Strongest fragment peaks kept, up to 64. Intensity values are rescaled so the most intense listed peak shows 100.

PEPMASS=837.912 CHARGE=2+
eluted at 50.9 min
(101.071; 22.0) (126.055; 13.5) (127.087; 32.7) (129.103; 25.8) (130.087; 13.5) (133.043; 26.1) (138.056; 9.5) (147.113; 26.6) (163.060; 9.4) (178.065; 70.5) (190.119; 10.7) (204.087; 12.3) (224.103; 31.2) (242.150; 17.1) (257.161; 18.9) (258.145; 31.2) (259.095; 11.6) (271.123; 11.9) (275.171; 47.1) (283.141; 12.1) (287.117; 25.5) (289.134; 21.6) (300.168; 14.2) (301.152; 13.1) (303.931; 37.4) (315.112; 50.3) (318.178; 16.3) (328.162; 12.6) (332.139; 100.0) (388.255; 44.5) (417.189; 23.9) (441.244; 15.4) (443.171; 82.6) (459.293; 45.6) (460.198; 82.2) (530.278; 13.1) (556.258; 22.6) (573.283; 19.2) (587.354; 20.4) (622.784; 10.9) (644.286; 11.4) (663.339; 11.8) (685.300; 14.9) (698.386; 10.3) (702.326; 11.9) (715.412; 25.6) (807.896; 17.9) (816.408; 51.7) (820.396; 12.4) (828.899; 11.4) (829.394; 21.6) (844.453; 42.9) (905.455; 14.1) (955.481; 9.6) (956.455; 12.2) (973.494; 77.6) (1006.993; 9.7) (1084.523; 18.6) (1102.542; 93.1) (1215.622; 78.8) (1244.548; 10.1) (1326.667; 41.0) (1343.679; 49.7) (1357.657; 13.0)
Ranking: {"C[Carbamidomethyl]K[Carbamyl]QLEEEQQALQK": 0.80, "[Carbamyl]-C[Carbamidomethyl]KQLEEEQQALQK": 0.10}
Organism: Mus musculus
Interpreted peaks, assuming the first: 101.071 imm(Q), 129.103 y1-H2O, 130.087 y1-NH3, 133.043 a1, 147.113 y1, 242.150 internal-QL, 257.161 y2-H2O, 258.145 y2-NH3, 259.095 internal-EE, 275.171 y2, 300.168 internal-K[Carbamyl]Q, 315.112 b2-NH3, 328.162 internal-QQA, 332.139 b2, 388.255 y3, 441.244 internal-QQAL, 443.171 b3-NH3, 459.293 y4, 460.198 b3, 556.258 b4-NH3, 573.283 b4, 587.354 y5, 644.286 b10++, 663.339 y11-H2O++, 685.300 b5-NH3, 698.386 y6-NH3, 702.326 b5, 715.412 y6, 828.899 parent-H2O++, 829.394 parent-NH3++, 844.453 y7, 955.481 y8-H2O, 973.494 y8, 1084.523 y9-H2O, 1102.542 y9, 1215.622 y10, 1326.667 y11-NH3, 1343.679 y11

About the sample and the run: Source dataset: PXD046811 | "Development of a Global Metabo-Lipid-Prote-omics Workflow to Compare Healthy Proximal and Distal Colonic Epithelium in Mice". Source organism: Mus musculus. Experimental condition: genotype: wild type; health: healthy. The peptides come from proteins digested with trypsin. Instrument used: Q Exactive HF-X. Fragmentation used: HCD.